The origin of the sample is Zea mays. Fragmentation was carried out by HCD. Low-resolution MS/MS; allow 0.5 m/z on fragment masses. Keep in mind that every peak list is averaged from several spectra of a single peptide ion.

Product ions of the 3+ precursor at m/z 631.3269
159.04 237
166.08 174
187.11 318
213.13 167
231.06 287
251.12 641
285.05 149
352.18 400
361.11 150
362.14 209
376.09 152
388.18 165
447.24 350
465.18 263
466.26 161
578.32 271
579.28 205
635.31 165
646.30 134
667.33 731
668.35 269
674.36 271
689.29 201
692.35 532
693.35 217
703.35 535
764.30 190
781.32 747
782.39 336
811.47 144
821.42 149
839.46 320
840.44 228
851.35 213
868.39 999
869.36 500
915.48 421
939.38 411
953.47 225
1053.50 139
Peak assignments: [(667.33, "y5"), (781.32, "y6 +N"), (868.39, "y7 +S"), (939.38, "y8 +A"), (1053.50, "y9 +N"), (251.12, "b2 +IH"), (352.18, "b3 +T"), (465.18, "b4 +I"), (578.32, "b5 +L"), (635.31, "b6 +G"), (692.35, "b7 +G"), (839.46, "b8 +F"), (953.47, "b9 +N"), (388.18, "y3-NH3"), (764.30, "y6-NH3"), (851.35, "y7-NH3"), (447.24, "b4-H2O"), (674.36, "b7-H2O"), (821.42, "y15^2 or b8-H2O"), (668.35, "y5+i"), (693.35, "b7+i"), (782.39, "y6+i"), (869.36, "y7+i")]
ID: IHTILGGFNASNYVTER
Assignment confidence: very strong, 99%
PTMs: none
Elemental formula: C84H130N24O26
Cleavages seen: 11 of 16
Stretches of unproven order: I1-H2, Y13-R17